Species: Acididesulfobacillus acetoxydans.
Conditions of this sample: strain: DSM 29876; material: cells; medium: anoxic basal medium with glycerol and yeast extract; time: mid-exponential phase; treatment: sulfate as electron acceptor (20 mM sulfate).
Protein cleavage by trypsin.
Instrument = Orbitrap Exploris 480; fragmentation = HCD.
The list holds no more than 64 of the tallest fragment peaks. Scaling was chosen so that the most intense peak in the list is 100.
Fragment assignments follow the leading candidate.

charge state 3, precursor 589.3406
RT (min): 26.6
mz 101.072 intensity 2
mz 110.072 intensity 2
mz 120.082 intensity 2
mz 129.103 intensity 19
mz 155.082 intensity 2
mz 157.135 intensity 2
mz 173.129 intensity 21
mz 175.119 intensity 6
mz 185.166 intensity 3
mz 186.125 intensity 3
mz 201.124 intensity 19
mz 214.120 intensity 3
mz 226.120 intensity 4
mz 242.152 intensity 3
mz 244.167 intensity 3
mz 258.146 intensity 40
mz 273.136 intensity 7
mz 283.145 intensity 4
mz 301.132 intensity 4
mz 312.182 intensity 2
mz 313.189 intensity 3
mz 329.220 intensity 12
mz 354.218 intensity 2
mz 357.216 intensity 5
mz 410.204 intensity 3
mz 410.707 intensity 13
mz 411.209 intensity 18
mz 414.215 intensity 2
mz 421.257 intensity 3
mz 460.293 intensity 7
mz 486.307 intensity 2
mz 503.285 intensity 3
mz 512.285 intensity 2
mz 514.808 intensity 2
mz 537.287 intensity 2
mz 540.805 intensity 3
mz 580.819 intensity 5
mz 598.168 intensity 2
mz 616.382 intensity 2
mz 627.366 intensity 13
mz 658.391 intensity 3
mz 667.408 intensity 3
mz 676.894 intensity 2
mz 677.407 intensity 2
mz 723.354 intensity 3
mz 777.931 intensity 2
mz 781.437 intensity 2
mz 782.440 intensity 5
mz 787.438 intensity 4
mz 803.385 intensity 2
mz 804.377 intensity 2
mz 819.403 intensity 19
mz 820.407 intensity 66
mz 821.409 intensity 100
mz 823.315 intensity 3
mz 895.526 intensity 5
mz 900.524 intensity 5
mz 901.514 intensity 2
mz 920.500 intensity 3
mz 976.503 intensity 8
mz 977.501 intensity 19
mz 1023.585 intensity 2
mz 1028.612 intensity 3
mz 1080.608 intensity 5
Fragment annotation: 175.119 y1 +R, 486.307 y4 +PTI, 658.391 y6 +AT, 787.438 y7 +E, 900.524 y8 +L, 1028.612 y9 +K, 514.808 y9++, 627.366 y11++ +PQ, 676.894 y12++ +V, 301.132 b2 +NW, 414.215 b3 +I, 186.125 y3-H2O++, 273.136 a2, 101.072 imm(Q)
Call: NWIVPQKLEATPTIR - 0.90
Modified residues: none; Calculated monoisotopic mass: 1764.9887 Da; Error: +6.4 ppm; Matched intensity: 11%; Bond coverage: 9 of 14; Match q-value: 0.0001; Species: Acididesulfobacillus acetoxydans
Apparently also in the isolation window: SLGVPGEDVFR, 2+, precursor 588.31. Ions: 201.124 b2, 258.146 b3, 357.216 b4, 421.257 y3, 819.403 y7